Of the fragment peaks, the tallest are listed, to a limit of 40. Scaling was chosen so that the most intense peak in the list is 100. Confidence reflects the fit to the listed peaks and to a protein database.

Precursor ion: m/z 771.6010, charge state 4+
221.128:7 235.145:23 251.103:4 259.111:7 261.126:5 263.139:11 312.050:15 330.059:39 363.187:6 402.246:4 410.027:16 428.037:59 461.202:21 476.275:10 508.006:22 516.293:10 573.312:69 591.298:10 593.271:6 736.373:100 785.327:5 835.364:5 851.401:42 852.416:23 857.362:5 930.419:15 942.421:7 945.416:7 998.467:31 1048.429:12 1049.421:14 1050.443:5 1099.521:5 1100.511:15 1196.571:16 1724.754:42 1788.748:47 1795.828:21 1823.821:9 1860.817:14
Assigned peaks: 402.246 = y3 +NIR, 516.293 = y4 +N, 573.312 = y5 +G, 736.373 = y6 +Y, 851.401 = y7 +D, 998.467 = y8 +F, 1099.521 = y9 +T, 1196.571 = y10 +P, 785.327 = b7, 1788.748 = b16, 593.271 = b6-CH4SO, 857.362 = b15-H2O++, 1724.754 = b16-CH4SO, 1823.821 = b17-CH4SO, 261.126 = internal M(+15.99)L, 461.202 = internal PTFD
Call: SM(+15.99)ADHVQAM(+15.99)LAFHEMGVPTFDYGNNIR
Posterior probability: 75%
Lower-ranked matches: SM(+15.99)ADHVQAMLAFHEM(+15.99)GVPTFDYGNNIR, 10%; another sequence or form, 15%
Localization is not certain.
Precursor neutral mass: 3082.375 Da

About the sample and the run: enzyme=trypsin.